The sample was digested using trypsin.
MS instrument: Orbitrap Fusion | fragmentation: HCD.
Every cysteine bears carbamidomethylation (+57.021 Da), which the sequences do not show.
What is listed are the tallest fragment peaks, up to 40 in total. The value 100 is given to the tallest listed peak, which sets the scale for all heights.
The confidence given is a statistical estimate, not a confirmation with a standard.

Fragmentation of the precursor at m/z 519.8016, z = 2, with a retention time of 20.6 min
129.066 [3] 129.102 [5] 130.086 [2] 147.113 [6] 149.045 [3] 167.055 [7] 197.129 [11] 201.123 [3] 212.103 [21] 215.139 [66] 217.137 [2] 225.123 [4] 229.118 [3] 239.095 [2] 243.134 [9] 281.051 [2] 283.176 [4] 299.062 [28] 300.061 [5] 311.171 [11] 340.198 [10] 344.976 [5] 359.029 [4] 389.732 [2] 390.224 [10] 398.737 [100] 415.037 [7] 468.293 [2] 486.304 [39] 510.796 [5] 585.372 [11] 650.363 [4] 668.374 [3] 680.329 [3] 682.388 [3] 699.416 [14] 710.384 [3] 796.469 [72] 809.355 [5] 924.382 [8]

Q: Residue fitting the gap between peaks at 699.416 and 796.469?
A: The interval measures 97.053 and matches proline (P), residue mass 97.053.

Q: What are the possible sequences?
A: EIPNVPNKK - confident, 99%

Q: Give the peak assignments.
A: 129.102: y1-H2O; 130.086: y1-NH3; 147.113: y1; 197.129: internal-VP; 212.103: internal-PN; 215.139: a2; 225.123: b2-H2O; 243.134: b2; 311.171: internal-PNV; 340.198: internal-PNK; 390.224: y7-NH3(2+); 398.737: y7(2+); 468.293: y4-H2O; 486.304: y4; 510.796: prec-H2O(2+); 585.372: y5; 650.363: internal-PNVPNK; 682.388: y6-NH3; 699.416: y6; 796.469: y7

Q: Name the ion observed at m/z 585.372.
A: The identity of the m/z 585.372 peak is y5: the last 5 residues (VPNKK), charge 1+.

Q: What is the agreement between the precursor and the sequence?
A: The m/z calculates to 519.8007, so the error is +1.6 ppm.

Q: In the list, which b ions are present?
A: b2.

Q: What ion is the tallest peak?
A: The peak at m/z 398.737 is assigned to y7(2+), which represents the last 7 residues (PNVPNKK), charge 2+.